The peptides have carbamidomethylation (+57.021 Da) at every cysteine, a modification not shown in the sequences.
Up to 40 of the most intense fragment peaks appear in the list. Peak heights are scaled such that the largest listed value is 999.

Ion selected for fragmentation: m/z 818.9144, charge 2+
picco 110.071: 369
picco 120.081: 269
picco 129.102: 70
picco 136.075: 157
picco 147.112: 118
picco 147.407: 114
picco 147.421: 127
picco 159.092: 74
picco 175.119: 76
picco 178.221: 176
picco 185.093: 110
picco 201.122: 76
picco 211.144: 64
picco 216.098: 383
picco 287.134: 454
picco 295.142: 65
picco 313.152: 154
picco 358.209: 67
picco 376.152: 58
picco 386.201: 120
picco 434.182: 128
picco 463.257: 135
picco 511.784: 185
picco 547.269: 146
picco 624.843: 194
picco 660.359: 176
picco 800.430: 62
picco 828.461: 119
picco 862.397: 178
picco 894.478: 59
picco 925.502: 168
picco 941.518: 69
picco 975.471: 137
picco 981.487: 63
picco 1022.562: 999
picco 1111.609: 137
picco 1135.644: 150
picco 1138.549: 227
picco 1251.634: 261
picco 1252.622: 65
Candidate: SQAVLYIWELGDDK
Posterior probability: 99%
Alternative assignments: none in contention
Formula: C75H113N17O24; Theoretical neutral mass: 1635.8144 Da; Precursor mass error: -0.1 ppm; Bond coverage: 9 of 13; Observed mass: 1635.814 Da; Termini: one end was not made by the enzyme
What each peak is: y1+ 147.11, y4+ 434.18, y5+ 547.27, y7+ 862.40, y8+ 975.47, y9+ 1138.55, y10+ 1251.63, b2+ 216.10, b3+ 287.13, b4+ 386.20, y1-H2O+ 129.10, a4+ 358.21, imm Y 136.08, imm W 159.09, y10+ isotope 1252.62

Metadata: The sample: run type: standard; material: synthetic tryptic peptide pool. Data were collected with HCD fragmentation on Orbitrap Fusion ETD. Source: synthetic peptides.